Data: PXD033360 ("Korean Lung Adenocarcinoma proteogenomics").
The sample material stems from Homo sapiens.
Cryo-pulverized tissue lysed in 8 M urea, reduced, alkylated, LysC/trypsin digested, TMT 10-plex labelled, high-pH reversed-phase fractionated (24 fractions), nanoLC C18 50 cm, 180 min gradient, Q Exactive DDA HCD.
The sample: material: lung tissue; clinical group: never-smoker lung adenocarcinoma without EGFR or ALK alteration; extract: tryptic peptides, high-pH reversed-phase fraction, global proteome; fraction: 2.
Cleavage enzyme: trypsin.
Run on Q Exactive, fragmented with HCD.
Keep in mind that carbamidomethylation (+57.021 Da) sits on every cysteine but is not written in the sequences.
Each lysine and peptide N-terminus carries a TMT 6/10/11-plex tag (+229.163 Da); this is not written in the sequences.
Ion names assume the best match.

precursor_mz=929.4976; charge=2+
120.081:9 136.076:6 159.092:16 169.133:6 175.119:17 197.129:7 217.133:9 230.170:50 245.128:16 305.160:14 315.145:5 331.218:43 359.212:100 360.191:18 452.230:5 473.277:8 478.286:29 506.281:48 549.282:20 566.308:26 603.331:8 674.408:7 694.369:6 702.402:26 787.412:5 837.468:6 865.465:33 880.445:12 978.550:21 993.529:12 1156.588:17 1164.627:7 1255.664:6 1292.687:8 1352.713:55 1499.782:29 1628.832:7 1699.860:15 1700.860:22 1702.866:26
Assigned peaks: immonium F at 120.081, immonium Y at 136.076, immonium W at 159.092, int. PV-28 at 169.133, y1 at 175.119, int. PV at 197.129, int. FP-28 at 217.133, whole tag at 230.170, int. FP at 245.128, y2-17 at 305.160, int. WQ at 315.145, a1 at 331.218, b1 at 359.212, int. PVY at 360.191, y3-17 at 452.230, int. PVYL at 473.277, a2 at 478.286, b2 at 506.281, y4-17 at 549.282, y4 at 566.308, b3 at 603.331, a4 at 674.408, y5 at 694.369, b4 at 702.402, int. PVYLWQ at 787.412, a5 at 837.468, b5 at 865.465, y6 at 880.445, b6 at 978.550, y7 at 993.529, y8 at 1156.588, b7 at 1164.627, y9 at 1255.664, b8 at 1292.687, y10 at 1352.713, y11 at 1499.782
Rank 1: EFPVYLWQPFFR (high)
PTMs: only the fixed ones | Molecular formula: C92[13C]4H129N18[15N]O19 | Calculated mass: 1856.9817 Da | Backbone bonds with an ion: 9 of 11 | Protein match: Protein Niban 1 (NIBAN1, Q9BZQ8) | Measured neutral mass: 1856.981 Da